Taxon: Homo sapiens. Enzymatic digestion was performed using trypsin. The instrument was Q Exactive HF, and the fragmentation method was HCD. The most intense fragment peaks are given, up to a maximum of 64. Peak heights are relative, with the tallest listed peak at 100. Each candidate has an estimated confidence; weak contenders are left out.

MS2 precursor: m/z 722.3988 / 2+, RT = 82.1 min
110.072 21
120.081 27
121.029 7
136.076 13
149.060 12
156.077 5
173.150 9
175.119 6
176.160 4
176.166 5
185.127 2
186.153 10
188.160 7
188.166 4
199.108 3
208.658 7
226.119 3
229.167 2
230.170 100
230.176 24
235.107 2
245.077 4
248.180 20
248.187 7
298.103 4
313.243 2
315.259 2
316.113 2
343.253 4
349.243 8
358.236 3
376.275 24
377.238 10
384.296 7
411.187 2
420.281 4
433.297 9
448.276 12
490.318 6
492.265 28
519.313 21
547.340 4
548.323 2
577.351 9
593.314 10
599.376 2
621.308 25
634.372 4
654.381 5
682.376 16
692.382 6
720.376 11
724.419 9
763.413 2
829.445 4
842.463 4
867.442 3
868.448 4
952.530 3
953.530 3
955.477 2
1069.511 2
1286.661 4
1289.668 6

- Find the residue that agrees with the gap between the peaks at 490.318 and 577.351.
  Peak-to-peak difference 87.033; matches serine (S), residue mass 87.032.

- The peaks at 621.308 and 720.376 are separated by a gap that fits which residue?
  Delta = 99.068; match: valine (V) (residue mass 99.068).

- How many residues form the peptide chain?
  8 residues in total.

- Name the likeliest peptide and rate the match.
  (tmt)-FDEVFSNK(tmt)
Confidence: firm, 99%
Competing matches: none

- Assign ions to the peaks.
  230.170: cleaved tag; 492.265: b2; 120.081: immonium F; 621.308: b3; 376.275: y1; 720.376: b4; 377.238: b1; 593.314: a3; 577.351: y3; 724.419: y4; 349.243: a1; 490.318: y2; 692.382: a4; 867.442: b5; 953.530: y6 13C; 952.530: y6

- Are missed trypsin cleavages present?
  Count: 0.

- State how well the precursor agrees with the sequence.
  Calculated m/z: 722.3978; error: +1.3 ppm.